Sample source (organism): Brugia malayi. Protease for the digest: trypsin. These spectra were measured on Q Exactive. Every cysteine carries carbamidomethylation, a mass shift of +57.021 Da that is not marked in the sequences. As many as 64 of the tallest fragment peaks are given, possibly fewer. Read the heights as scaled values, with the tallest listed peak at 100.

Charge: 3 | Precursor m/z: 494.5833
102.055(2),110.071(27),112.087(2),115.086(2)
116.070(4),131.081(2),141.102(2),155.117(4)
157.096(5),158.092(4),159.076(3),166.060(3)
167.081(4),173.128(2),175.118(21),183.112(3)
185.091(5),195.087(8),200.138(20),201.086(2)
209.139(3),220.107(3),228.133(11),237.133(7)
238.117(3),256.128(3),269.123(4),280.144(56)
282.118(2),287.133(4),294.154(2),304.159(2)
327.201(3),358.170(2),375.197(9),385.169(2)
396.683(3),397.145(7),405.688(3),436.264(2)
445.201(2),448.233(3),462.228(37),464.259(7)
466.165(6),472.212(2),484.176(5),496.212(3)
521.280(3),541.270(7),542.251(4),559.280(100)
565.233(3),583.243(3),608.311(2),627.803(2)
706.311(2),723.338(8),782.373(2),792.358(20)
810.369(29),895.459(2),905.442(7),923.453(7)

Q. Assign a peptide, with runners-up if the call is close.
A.
1. NIVHGSDSLPSAER (99%)

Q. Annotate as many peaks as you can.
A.
175.118 y1
304.159 y2
375.197 y3
462.228 y4
559.280 y5
280.144 y5++
627.803 y12++
228.133 b2
327.201 b3
464.259 b4
521.280 b5
608.311 b6
723.338 b7
810.369 b8
405.688 b8++
923.453 b9
158.092 y1-NH3
287.133 y2-NH3
358.170 y3-NH3
445.201 y4-NH3
541.270 y5-H2O
542.251 y5-NH3
706.311 b7-NH3
792.358 b8-H2O
396.683 b8-H2O++
905.442 b9-H2O
200.138 a2
436.264 a4
782.373 a8
895.459 a9
131.081 int(SA-CO)
157.096 int(PS-CO)
159.076 int(SA)
167.081 int(PS-H2O)
185.091 int(PS)
195.087 int(HG)
201.086 int(AE)
209.139 int(VH-CO)
237.133 int(VH)
238.117 int(PSA-H2O)
256.128 int(PSA)
282.118 int(HGS)
294.154 int(VHG)
385.169 int(PSAE)
397.145 int(HGSD)
102.055 immonium E
110.071 immonium H
112.087 immonium R-NH3

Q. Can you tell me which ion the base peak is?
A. Peak at m/z 559.280, assigned y5: the last 5 residues (PSAER), charge 1+.

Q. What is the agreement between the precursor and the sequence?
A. By calculation the m/z is 494.5829, which means an error of +0.7 ppm.

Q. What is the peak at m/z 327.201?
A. m/z 327.201: b3, the first 3 residues (NIV), charge 1+.

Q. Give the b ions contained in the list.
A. b2, b3, b4, b5, b6, b7, b8 and b9.